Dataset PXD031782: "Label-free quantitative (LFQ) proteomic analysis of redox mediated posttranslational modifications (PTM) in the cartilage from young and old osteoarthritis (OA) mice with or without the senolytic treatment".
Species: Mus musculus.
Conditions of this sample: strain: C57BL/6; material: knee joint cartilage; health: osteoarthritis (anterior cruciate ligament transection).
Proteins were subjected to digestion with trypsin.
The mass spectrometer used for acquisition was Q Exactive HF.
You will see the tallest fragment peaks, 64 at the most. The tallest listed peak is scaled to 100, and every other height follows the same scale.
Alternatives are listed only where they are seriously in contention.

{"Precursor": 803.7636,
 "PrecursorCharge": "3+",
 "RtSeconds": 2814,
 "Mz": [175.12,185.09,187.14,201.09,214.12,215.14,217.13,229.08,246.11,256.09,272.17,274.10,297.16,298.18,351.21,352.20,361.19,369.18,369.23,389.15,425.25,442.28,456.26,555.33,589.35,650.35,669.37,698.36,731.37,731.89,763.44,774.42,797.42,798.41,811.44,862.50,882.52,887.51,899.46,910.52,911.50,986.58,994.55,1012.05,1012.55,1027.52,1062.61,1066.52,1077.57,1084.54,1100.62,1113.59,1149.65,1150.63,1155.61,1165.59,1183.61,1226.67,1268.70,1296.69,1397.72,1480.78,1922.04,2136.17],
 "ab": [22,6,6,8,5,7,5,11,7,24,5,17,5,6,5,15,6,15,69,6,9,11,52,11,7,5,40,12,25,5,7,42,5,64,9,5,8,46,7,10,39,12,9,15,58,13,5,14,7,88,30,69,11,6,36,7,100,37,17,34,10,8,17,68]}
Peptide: (+57.02)-DTLTSRPAQGVITTLENVSPPR, toss-up, 55%; or D(+57.02)TLTSRPAQGVITTLENVSPPR, long shot, 10%
Localization is not certain.
Observed mass: 2408.269 Da
Explained peaks (first sequence): y(1) at 175.12, y(2) at 272.17, y(3) at 369.23, y(4) at 456.26, y(5) at 555.33, y(6) at 669.37, y(7) at 798.41, y(8) at 911.50, y(9) at 1012.55, y(10) at 1113.59, y(11) at 1226.67, y(18) at 1922.04, y(19) 2+ at 1012.05, y(20) at 2136.17, b(2) at 274.10, b(6) at 731.37, b(8) at 899.46, b(9) at 1027.52, b(10) at 1084.54, b(11) at 1183.61, b(12) at 1296.69, y(3)-H2O at 351.21, y(3)-NH3 at 352.20, b(2)-H2O at 256.09, b(3)-H2O at 369.18, b(10)-H2O at 1066.52, b(11)-H2O at 1165.59, b(14)-H2O at 1480.78, b(15)-H2O 2+ at 797.42, a(2) at 246.11, a(11) at 1155.61, a(12) at 1268.70, int. SP at 185.09, int. TL-CO at 187.14, int. NV at 214.12, int. TL at 215.14, int. PAQ at 297.16